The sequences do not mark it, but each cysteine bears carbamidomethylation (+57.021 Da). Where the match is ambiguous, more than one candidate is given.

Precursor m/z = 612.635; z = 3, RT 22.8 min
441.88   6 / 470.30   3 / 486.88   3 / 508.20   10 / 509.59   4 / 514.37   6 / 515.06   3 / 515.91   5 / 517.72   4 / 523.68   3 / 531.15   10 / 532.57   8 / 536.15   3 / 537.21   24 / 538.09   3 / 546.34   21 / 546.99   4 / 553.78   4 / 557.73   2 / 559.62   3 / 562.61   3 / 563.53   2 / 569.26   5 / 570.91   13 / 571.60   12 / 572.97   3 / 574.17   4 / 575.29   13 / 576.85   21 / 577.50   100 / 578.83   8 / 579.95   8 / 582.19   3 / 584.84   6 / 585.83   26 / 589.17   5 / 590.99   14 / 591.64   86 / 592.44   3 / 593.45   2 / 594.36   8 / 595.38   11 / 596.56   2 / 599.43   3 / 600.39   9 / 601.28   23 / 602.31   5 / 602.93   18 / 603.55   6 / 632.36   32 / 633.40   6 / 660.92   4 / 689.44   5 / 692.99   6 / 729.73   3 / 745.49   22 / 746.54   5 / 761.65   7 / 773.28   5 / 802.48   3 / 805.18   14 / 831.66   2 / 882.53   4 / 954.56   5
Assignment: no confident match

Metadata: Organism: Homo sapiens. Sample details: genotype: G6PD site-specific acetyl-lysine K89; extract: in-gel trypsin digest of G6PD band. Proteolysis: trypsin. The peptide ions were fragmented by CID; the mass spectrometer was LTQ Orbitrap. The fragment scans are low resolution (about ±0.5 m/z).